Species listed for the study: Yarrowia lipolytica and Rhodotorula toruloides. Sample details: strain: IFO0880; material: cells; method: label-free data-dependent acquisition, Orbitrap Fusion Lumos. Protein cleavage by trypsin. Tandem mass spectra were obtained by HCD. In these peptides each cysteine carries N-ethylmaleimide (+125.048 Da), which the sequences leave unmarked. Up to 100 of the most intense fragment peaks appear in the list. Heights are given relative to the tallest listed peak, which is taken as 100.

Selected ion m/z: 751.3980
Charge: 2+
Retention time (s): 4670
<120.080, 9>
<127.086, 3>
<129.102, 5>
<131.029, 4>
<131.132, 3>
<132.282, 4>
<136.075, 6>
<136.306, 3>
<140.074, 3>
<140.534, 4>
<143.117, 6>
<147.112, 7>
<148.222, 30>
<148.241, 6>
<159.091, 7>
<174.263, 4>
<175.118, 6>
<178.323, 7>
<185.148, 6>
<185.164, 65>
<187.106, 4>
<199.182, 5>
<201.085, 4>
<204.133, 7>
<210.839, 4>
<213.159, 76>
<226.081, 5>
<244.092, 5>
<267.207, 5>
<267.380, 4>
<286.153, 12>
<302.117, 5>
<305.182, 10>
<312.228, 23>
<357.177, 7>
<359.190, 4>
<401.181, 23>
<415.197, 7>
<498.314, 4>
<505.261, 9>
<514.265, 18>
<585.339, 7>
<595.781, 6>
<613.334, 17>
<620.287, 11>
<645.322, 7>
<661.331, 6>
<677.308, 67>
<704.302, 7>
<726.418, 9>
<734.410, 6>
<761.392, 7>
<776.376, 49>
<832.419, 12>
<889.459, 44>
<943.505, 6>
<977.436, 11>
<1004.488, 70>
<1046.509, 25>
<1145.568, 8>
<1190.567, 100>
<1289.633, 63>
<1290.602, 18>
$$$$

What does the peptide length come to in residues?
It contains 14 residues.

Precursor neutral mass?
1500.781 Da, obtained as 2 × (m/z − 1.00728).

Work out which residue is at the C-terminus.
K, that is, lysine.

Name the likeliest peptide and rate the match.
- VIVWDLVGDEATGK (prob. 0.99)

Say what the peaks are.
147.112 is y1; 204.133 is y2; 305.182 is y3; 505.261 is y5; 620.287 is y6; 677.308 is y7; 776.376 is y8; 889.459 is y9; 1004.488 is y10; 1190.567 is y11; 595.781 is y11 2+; 1289.633 is y12; 645.322 is y12 2+; 213.159 is b2; 312.228 is b3; 613.334 is b5; 726.418 is b6; 129.102 is y1-H2O; 187.106 is y2-NH3; 359.190 is y4-NH3; 185.164 is a2; 585.339 is a5; 201.085 is int. EA; 286.153 is int. VW; 401.181 is int. VWD; 415.197 is int. WDL; 514.265 is int. IVWD; 159.091 is imm(W)

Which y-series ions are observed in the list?
y1, y2, y3, y5, y6, y7, y8, y9, y10, y11 and y12.

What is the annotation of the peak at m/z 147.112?
m/z 147.112 corresponds to y1, i.e. the last residue (K), charge 1+.